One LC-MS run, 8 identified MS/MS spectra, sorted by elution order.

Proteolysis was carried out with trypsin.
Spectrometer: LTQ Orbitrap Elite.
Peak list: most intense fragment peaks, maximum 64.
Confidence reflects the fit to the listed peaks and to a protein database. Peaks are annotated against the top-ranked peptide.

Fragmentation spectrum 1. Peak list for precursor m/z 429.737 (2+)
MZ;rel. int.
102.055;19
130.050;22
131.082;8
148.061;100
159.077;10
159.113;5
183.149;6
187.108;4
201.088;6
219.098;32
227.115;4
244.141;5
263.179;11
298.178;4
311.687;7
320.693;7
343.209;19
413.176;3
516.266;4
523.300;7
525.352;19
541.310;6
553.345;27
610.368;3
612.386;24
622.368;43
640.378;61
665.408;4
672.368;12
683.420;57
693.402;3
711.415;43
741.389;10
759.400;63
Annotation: {"148.061": "y1", "759.400": "y7", "640.378": "b6", "683.420": "a7", "622.368": "b6-H2O", "711.415": "b7", "219.098": "y2", "553.345": "b5", "612.386": "a6", "130.050": "y1-H2O", "343.209": "b3", "102.055": "imm(E)", "525.352": "a5", "672.368": "y6", "159.077": "internal-SA", "741.389": "y7-H2O", "131.082": "internal-SA-CO", "311.687": "b6-H2O^2+", "320.693": "b6^2+", "201.088": "y2-H2O", "159.113": "a2", "244.141": "internal-SR", "298.178": "internal-PLS", "516.266": "y5", "187.108": "b2", "693.402": "b7-H2O"}
ID: VSRPLSAE - very strong, 99%
Elemental formula: C36H63N11O13
Explained intensity: 93%
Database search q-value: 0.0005

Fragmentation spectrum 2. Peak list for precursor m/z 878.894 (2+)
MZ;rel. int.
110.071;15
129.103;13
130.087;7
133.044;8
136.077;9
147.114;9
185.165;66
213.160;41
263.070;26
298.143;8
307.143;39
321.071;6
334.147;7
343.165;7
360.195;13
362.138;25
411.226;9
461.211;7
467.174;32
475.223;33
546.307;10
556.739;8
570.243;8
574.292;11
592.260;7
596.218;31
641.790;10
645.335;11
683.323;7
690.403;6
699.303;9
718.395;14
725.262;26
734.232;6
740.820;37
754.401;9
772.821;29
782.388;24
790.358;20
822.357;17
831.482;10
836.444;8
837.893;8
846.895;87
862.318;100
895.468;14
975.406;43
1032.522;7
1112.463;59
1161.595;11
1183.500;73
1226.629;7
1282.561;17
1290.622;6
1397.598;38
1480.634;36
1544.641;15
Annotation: {"862.318": "y6", "846.895": "prec-CH4SO^2+", "1183.500": "y9", "185.165": "a2", "1112.463": "y8", "975.406": "y7", "213.160": "b2", "307.143": "y2", "1397.598": "y11", "740.820": "y12-CH4SO^2+", "1480.634": "y12-CH4SO", "475.223": "b4", "467.174": "y3", "596.218": "y4", "772.821": "y12^2+", "725.262": "y5", "263.070": "internal-M[+15.9949]D", "362.138": "internal-VM[+15.9949]D", "782.388": "b7", "790.358": "y13-CH4SO^2+", "1282.561": "y10", "822.357": "y13^2+", "1544.641": "y12", "110.071": "imm(H)", "718.395": "b7-CH4SO", "895.468": "b8", "129.103": "y1-H2O", "360.195": "b3", "574.292": "b5", "1161.595": "b10", "645.335": "b6", "641.790": "y10^2+", "411.226": "b4-CH4SO", "699.303": "y11^2+", "147.114": "y1", "556.739": "y8^2+", "133.044": "imm(C(cam))", "130.087": "y1-NH3", "592.260": "y9^2+", "461.211": "internal-VM[+15.9949]DV", "1032.522": "b9", "1290.622": "b11", "321.071": "internal-C[+57.0215]C[+57.0215]"}
ID: LVM[+15.9949]DVAHIHEEC[+57.0215]C[+57.0215]K - very strong, 99%
Elemental formula: C72H117N21O24S3
Explained intensity: 91%
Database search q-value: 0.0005

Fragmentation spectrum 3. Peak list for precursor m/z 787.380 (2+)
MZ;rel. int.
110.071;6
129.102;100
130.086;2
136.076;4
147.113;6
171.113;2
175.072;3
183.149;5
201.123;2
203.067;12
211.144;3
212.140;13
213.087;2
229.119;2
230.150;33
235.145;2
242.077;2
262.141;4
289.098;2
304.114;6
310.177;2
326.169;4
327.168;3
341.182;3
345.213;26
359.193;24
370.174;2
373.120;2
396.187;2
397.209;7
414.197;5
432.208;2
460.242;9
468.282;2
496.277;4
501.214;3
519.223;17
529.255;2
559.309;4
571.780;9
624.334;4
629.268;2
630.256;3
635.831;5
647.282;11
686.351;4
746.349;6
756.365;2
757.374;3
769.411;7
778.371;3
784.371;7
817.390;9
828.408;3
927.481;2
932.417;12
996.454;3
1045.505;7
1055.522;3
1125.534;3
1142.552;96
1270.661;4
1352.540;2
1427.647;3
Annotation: {"129.102": "y1-H2O", "1142.552": "y10", "230.150": "internal-TK", "359.193": "y3", "519.223": "y4", "212.140": "internal-TK-H2O", "932.417": "y8", "203.067": "b2", "647.282": "y5", "817.390": "y7", "571.780": "y10^2+", "1045.505": "y9", "397.209": "internal-PLDA", "304.114": "b3", "147.113": "y1", "746.349": "y6", "183.149": "internal-PL-CO", "635.831": "y11^2+", "414.197": "b4-H2O", "1270.661": "y11", "624.334": "b6-H2O", "326.169": "internal-PLD", "496.277": "internal-PLDAV", "686.351": "y12^2+", "262.141": "y2", "1125.534": "y10-NH3", "828.408": "b8", "630.256": "y5-NH3", "341.182": "y3-H2O", "778.371": "prec-H2O^2+", "757.374": "b7", "211.144": "internal-PL", "501.214": "y4-H2O", "1427.647": "b13", "175.072": "a2", "130.086": "y1-NH3", "229.119": "internal-LD", "213.087": "internal-PD", "432.208": "b4", "171.113": "internal-AV", "289.098": "internal-QC[+57.0215]", "629.268": "y5-H2O", "927.481": "b9", "373.120": "internal-C[+57.0215]PD", "201.123": "internal-LD-CO"}
ID: SDTKPLDAVQC[+57.0215]PDK - very strong, 99%
Elemental formula: C65H108N18O25S
Explained intensity: 84%
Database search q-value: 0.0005

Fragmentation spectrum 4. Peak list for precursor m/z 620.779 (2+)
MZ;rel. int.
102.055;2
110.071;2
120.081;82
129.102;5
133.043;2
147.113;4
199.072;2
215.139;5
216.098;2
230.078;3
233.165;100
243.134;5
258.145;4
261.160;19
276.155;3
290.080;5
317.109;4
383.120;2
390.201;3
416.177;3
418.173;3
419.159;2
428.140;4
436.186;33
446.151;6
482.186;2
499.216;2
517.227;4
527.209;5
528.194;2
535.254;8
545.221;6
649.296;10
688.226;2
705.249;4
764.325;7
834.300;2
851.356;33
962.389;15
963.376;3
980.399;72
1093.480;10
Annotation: {"233.165": "a2", "120.081": "imm(F)", "980.399": "y8", "436.186": "y3", "851.356": "y7", "261.160": "b2", "962.389": "y8-H2O", "1093.480": "y9", "649.296": "y5", "535.254": "y4", "764.325": "y6", "446.151": "internal-ESDN", "215.139": "internal-IE-CO", "129.102": "y1-H2O", "243.134": "internal-IE", "290.080": "internal-C[+57.0215]E", "317.109": "internal-SDN", "147.113": "y1", "258.145": "y2-H2O", "276.155": "y2", "416.177": "internal-SDNV", "390.201": "b3", "418.173": "y3-H2O", "230.078": "internal-DN", "963.376": "y8-NH3", "102.055": "imm(E)", "419.159": "y3-NH3", "482.186": "y8-NH3^2+", "133.043": "imm(C(cam))"}
ID: FIESDNVC[+57.0215]EK - very strong, 99%
Elemental formula: C52H81N13O20S
Explained intensity: 92%
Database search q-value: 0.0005

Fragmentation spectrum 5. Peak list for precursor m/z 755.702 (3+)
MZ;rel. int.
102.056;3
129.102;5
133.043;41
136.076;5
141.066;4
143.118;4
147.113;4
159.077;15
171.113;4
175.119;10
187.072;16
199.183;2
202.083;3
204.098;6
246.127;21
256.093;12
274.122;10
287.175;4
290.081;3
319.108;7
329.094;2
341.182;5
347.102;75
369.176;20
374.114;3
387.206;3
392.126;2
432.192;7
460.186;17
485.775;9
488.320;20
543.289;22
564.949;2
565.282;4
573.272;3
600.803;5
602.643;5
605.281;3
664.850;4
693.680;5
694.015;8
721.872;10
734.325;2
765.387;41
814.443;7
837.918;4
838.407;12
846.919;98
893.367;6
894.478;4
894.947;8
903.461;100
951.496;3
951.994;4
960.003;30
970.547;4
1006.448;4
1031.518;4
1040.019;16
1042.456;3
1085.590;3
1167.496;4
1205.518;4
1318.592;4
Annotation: {"903.461": "y15^2+", "846.919": "y14^2+", "347.102": "b3", "765.387": "y13^2+", "133.043": "imm(C(cam))", "960.003": "y16^2+", "543.289": "y9^2+", "246.127": "internal-C[+57.0215]I-CO", "488.320": "y4", "460.186": "b4", "1040.019": "y17^2+", "187.072": "b2", "159.077": "a2", "838.407": "y14-NH3^2+", "175.119": "y1", "274.122": "internal-C[+57.0215]I", "721.872": "y12^2+", "485.775": "y8^2+", "694.015": "y17^3+ isotope", "894.947": "y15-NH3^2+", "319.108": "a3", "814.443": "y7", "432.192": "a4", "693.680": "y17^3+", "136.076": "imm(Y)", "600.803": "y10^2+", "970.547": "y8", "664.850": "y11^2+", "837.918": "y14-H2O^2+", "951.994": "y16-NH3^2+ isotope", "290.081": "internal-EC[+57.0215]", "387.206": "internal-C[+57.0215]II", "573.272": "b5", "102.056": "imm(E)", "202.083": "internal-SN", "951.496": "y16-NH3^2+", "329.094": "b3-H2O"}
ID: GEC[+57.0215]IIYSNKDDRPNDLSLR - very strong, 99%
Elemental formula: C94H153N29O34S
Explained intensity: 84%
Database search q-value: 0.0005

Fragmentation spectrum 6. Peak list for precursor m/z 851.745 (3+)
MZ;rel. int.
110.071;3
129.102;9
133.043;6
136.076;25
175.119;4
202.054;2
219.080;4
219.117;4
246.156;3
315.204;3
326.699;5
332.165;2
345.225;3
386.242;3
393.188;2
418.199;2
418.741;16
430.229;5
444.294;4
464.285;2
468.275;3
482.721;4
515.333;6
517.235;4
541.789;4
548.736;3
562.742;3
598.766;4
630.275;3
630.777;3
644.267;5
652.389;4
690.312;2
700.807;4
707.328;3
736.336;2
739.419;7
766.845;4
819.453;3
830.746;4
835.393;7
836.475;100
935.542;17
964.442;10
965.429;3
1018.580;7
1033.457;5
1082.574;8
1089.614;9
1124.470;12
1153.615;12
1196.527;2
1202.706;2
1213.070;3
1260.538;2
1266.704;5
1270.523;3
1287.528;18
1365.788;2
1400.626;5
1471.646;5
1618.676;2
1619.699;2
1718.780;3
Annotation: {"836.475": "y8", "136.076": "imm(Y)", "1287.528": "b10", "935.542": "y9", "418.741": "y8^2+", "1124.470": "b9", "1153.615": "y11", "964.442": "b8", "1089.614": "y11-CH4SO", "1082.574": "y10", "739.419": "y7", "1018.580": "y10-CH4SO", "835.393": "b7", "515.333": "y5", "133.043": "imm(C(cam))", "644.267": "b10^2+", "430.229": "b4", "1400.626": "b11", "1471.646": "b12", "1266.704": "y12", "326.699": "y6^2+", "175.119": "y1", "700.807": "b11^2+", "652.389": "y6", "219.080": "internal-AM[+15.9949]", "541.789": "y10^2+", "482.721": "b8^2+", "444.294": "y4", "707.328": "b6", "819.453": "y8-NH3", "562.742": "b9^2+", "345.225": "y3", "1270.523": "b10-NH3", "1213.070": "y21^2+", "468.275": "y9^2+", "315.204": "b3", "110.071": "imm(H)", "246.156": "y2", "736.336": "b12^2+", "1618.676": "b13", "1202.706": "y12-CH4SO", "332.165": "internal-LAM[+15.9949]", "393.188": "internal-PSHA", "418.199": "b7^2+", "690.312": "b6-NH3"}
ID: KSVDNYQEC[+57.0215]YLAM[+15.9949]VPSHAVVAR - very strong, 99%
Elemental formula: C110H173N31O35S2
Explained intensity: 85%
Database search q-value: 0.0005

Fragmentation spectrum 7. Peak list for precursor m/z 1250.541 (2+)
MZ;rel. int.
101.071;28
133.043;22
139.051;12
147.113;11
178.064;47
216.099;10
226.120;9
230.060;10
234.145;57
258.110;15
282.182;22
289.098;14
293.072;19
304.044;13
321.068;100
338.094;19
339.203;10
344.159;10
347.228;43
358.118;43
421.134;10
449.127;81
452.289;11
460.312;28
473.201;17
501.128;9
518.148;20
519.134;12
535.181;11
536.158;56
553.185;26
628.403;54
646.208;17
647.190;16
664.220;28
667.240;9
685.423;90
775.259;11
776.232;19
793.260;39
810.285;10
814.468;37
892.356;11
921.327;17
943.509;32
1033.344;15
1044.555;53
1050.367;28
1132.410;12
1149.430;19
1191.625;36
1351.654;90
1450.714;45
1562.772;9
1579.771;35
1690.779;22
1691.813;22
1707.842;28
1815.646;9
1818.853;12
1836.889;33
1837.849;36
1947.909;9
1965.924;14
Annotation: {"321.068": "b2", "1351.654": "y12", "685.423": "y7", "449.127": "b3", "234.145": "y2", "536.158": "b4", "628.403": "y6", "1044.555": "y10", "1450.714": "y13", "347.228": "y3", "793.260": "b6", "814.468": "y8", "1191.625": "y11", "1579.771": "y14", "1836.889": "y16", "943.509": "y9", "101.071": "imm(Q)", "1050.367": "b8", "1707.842": "y15", "664.220": "b5", "460.312": "y4", "133.043": "a1", "282.182": "internal-PAL", "1690.779": "y15-NH3", "518.148": "b4-H2O", "293.072": "a2", "776.232": "b6-NH3", "1149.430": "b9", "646.208": "b5-H2O", "921.327": "b7", "473.201": "internal-QSQE", "647.190": "b5-NH3", "258.110": "internal-QE", "1033.344": "b8-NH3", "289.098": "internal-C[+57.0215]Q", "1132.410": "b9-NH3", "1818.853": "y16-H2O", "519.134": "b4-NH3", "775.259": "b6-H2O", "147.113": "y1", "216.099": "internal-QS", "339.203": "internal-GPAL", "344.159": "internal-QSQ", "421.134": "a3", "1947.909": "y17-NH3", "226.120": "internal-GPA", "1815.646": "b14"}
ID: C[+57.0215]C[+57.0215]QSQEQEVC[+57.0215]FTEEGPALISK - very strong, 99%
Elemental formula: C102H162N28O39S3
Explained intensity: 82%
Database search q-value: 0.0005

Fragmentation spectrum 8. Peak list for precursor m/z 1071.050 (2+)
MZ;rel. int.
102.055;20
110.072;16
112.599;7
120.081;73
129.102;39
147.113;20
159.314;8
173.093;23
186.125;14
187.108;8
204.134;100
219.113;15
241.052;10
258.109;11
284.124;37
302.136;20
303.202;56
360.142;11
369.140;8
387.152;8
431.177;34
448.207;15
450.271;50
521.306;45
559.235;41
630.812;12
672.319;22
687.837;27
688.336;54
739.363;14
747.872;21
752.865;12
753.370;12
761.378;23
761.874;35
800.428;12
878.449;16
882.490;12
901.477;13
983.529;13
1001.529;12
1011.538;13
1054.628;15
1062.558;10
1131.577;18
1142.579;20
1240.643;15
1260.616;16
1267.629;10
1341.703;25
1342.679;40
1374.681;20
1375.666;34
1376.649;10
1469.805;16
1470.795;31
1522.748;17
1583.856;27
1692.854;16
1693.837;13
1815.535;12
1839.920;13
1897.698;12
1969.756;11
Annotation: {"204.134": "y2", "120.081": "imm(F)", "303.202": "y3", "450.271": "y4", "521.306": "y5", "559.235": "b5", "129.102": "y1-H2O", "284.124": "b3-H2O", "761.874": "b13^2+ isotope", "431.177": "b4", "687.837": "b12^2+", "1341.703": "y12", "173.093": "b2", "761.378": "b13^2+", "672.319": "b6", "102.055": "imm(E)", "147.113": "y1", "302.136": "b3", "1374.681": "b12", "1131.577": "b10", "1260.616": "b11", "1469.805": "y13", "219.113": "internal-AF", "1240.643": "y11", "186.125": "y2-H2O", "901.477": "b8", "630.812": "b11^2+", "800.428": "b7", "753.370": "b13-NH3^2+ isotope", "752.865": "b13-NH3^2+", "360.142": "internal-TEE", "258.109": "internal-EQ", "1062.558": "prec-NH3^2+", "369.140": "internal-EEQ-H2O", "387.152": "internal-EEQ", "187.108": "y2-NH3"}
ID: ATEEQLKTVMENFVAFVGK - very strong, 99%
Elemental formula: C96H153N23O30S
Explained intensity: 65%
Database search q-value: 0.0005